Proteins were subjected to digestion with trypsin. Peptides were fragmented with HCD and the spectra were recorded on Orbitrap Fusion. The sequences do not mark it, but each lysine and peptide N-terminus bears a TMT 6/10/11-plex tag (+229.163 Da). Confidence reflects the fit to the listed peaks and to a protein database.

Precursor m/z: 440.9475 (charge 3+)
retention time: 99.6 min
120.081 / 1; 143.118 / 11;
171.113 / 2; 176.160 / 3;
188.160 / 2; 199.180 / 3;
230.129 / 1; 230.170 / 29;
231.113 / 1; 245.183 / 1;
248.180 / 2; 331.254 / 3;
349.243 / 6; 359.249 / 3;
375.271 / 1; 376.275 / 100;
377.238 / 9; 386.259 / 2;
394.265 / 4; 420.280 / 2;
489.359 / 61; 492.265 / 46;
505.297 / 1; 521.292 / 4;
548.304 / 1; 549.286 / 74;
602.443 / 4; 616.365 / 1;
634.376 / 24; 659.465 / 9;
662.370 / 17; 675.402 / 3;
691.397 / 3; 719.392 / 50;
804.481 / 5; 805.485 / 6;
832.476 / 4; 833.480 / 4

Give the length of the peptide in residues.
It contains 8 residues.

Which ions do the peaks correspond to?
376.275  y1
489.359  y2
245.183  y2++
602.443  y3
659.465  y4
377.238  b1
492.265  b2
549.286  b3
662.370  b4
719.392  b5
832.476  b6
359.249  y1-NH3
349.243  a1
521.292  a3
634.376  a4
691.397  a5
804.481  a6
143.118  internal-GI-CO
171.113  internal-GI
120.081  Imm-F
230.170  cleaved tag
833.480  b6 M+1

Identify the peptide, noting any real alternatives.
FDGIGLIK 99%

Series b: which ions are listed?
b1, b2, b3, b4, b5 and b6.

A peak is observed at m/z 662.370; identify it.
It is b4 at m/z 662.370: the first 4 residues (FDGI), charge 1+.